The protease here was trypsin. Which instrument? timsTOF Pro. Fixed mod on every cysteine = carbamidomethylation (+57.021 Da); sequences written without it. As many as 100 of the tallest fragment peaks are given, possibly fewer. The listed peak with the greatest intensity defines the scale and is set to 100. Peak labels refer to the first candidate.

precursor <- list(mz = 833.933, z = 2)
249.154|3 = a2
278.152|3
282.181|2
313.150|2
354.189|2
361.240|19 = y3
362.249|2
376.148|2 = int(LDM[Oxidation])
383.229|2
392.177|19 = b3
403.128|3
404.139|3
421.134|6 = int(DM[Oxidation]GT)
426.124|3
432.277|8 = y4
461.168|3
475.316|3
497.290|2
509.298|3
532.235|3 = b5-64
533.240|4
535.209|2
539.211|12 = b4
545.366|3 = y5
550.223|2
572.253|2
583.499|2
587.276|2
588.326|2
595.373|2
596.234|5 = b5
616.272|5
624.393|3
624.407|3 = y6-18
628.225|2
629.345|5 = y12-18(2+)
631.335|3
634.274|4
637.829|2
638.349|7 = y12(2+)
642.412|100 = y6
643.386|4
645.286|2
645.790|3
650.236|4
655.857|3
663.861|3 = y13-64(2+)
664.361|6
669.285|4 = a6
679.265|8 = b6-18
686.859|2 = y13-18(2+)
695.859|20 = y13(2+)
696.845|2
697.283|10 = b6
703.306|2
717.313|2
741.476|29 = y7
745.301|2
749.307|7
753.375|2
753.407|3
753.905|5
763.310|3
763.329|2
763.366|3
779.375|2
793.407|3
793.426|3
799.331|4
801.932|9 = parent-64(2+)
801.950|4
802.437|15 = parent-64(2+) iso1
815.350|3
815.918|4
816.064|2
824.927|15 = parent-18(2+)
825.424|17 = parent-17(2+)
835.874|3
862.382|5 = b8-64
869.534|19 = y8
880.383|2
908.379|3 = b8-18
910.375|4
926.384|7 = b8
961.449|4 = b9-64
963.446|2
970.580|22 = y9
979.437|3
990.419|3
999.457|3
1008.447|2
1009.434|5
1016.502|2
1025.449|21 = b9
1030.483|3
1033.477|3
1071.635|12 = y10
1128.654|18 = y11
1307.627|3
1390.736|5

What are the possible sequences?
1. YLDM[Oxidation]GTTQVPLATLK, 99%

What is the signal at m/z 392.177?
m/z: 392.177 | Ion: b3 | Description: the first 3 residues (YLD), charge 1+

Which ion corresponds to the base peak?
mz=642.412; ion=y6; description=the last 6 residues (PLATLK), charge 1+

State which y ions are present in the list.
y3, y4, y5, y6, y7, y8, y9, y10, y11, y12 and y13.

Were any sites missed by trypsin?
No missed sites.